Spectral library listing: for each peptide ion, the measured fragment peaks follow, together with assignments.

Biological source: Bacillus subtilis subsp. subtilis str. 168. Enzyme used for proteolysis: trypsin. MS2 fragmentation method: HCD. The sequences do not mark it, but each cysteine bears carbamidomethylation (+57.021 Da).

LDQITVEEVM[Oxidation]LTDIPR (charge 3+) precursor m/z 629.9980
#1 '173.128': 31.5
#2 '175.119': 31.4 <y1>
#3 '183.113': 7.7
#4 '197.128': 14.0 <internal IT-H2O>
#5 '201.123': 43.6 <a2>
#6 '215.139': 9.7 <internal IT>
#7 '229.118': 29.3 <b2>
#8 '244.092': 27.7 <internal DQ>
#9 '255.145': 15.1 <y2-NH3>
#10 '259.093': 8.8 <internal EE>
#11 '272.172': 70.4 <y2>
#12 '312.155': 14.7
#13 '325.187': 7.5
#14 '340.148': 9.9 <b3-NH3>
#15 '357.178': 50.9 <b3>
#16 '358.156': 8.7
#17 '385.257': 83.1 <y3>
#18 '440.215': 8.3
#19 '500.282': 43.1 <y4>
#20 '539.282': 9.4
#21 '601.332': 100.0 <y5>
#22 '714.414': 74.4 <y6>
#23 '797.448': 35.5 <y7-CH4SO>
#24 '861.448': 39.0 <y7>
#25 '896.515': 8.7 <y8-CH4SO>
#26 '1327.488': 21.8
Probability correct: 99%

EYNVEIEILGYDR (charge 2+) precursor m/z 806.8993
#1 '136.076': 27.6 <imm. Y>
#2 '169.097': 3.2
#3 '175.119': 42.9 <y1>
#4 '186.124': 21.2 <internal NV-CO>
#5 '202.087': 3.2
#6 '214.118': 10.9 <internal NV>
#7 '229.119': 4.0 <internal VE>
#8 '243.135': 3.1 <internal EI>
#9 '247.108': 47.8
#10 '265.119': 52.0 <a2>
#11 '273.120': 5.2 <y2-NH3>
#12 '275.103': 30.8 <b2-H2O>
#13 '278.113': 12.2 <internal YN>
#14 '290.145': 4.6 <y2>
#15 '293.113': 21.1 <b2>
#16 '343.161': 10.3 <internal NVE>
#17 '372.180': 3.0 <internal EIE>
#18 '377.179': 3.0 <internal YNV>
#19 '389.146': 61.3 <b3-H2O>
#20 '407.157': 36.8 <b3>
#21 '443.193': 9.2
#22 '453.208': 9.0 <y3>
#23 '460.219': 19.1
#24 '461.206': 2.8
#25 '485.258': 3.0 <internal EIEI>
#26 '488.215': 18.9 <b4-H2O>
#27 '493.199': 3.4 <y4-NH3>
#28 '506.223': 9.7 <b4>
#29 '510.232': 41.8 <y4>
#30 '518.799': 2.8
#31 '617.255': 8.4 <b5-H2O>
#32 '618.244': 3.1 <b5-NH3>
#33 '623.315': 32.8 <y5>
#34 '635.266': 2.8 <b5>
#35 '736.402': 37.7 <y6>
#36 '847.428': 4.6 <y7-H2O>
#37 '865.442': 55.4 <y7>
#38 '978.529': 72.6 <y8>
#39 '1089.553': 18.0 <y9-H2O>
#40 '1107.567': 100.0 <y9>
#41 '1206.638': 23.5 <y10>
#42 '1320.678': 19.6 <y11>
#43 '1339.264': 8.7
#44 '1339.595': 5.3
Probability correct: 99%

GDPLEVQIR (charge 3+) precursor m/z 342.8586
#1 '72.082': 57.4 <imm. V>
#2 '84.045': 43.5 <imm. E-H2O>
#3 '86.097': 31.3 <imm. L/I>
#4 '88.040': 7.2 <imm. D>
#5 '91.058': 11.0
#6 '95.017': 10.7
#7 '101.072': 27.3 <imm. Q>
#8 '102.056': 7.6 <imm. E>
#9 '115.087': 5.2
#10 '116.071': 5.0
#11 '127.051': 100.0
#12 '145.061': 22.2 <a2>
#13 '158.093': 22.8 <y1-NH3>
#14 '173.056': 18.4 <b2>
#15 '175.120': 50.6 <y1>
#16 '183.113': 11.9
#17 '183.149': 75.2 <internal PL-CO>
#18 '195.064': 11.6
#19 '197.129': 12.6
#20 '211.109': 4.7
#21 '211.144': 36.6 <internal PL>
#22 '214.156': 4.1
#23 '223.421': 4.1
#24 '228.135': 3.8 <internal VQ>
#25 '243.133': 4.9 <internal LE>
#26 '247.065': 10.1
#27 '249.109': 6.6
#28 '270.109': 7.5 <b3>
#29 '271.175': 6.5 <y2-NH3>
#30 '288.205': 48.0 <y2>
#31 '307.099': 4.7
#32 '324.873': 4.2
#33 '325.108': 71.3
#34 '325.146': 6.6
#35 '325.255': 14.9
#36 '326.984': 5.3
#37 '340.186': 27.8 <internal PLE>
#38 '355.193': 4.2
#39 '361.027': 50.0
#40 '399.237': 48.2 <y3-NH3>
#41 '416.261': 46.5 <y3>
#42 '512.236': 4.8 <b5>
#43 '515.330': 18.2 <y4>
#44 '626.351': 4.7
#45 '644.373': 25.7 <y5>
#46 '757.457': 19.7 <y6>
Probability correct: 99%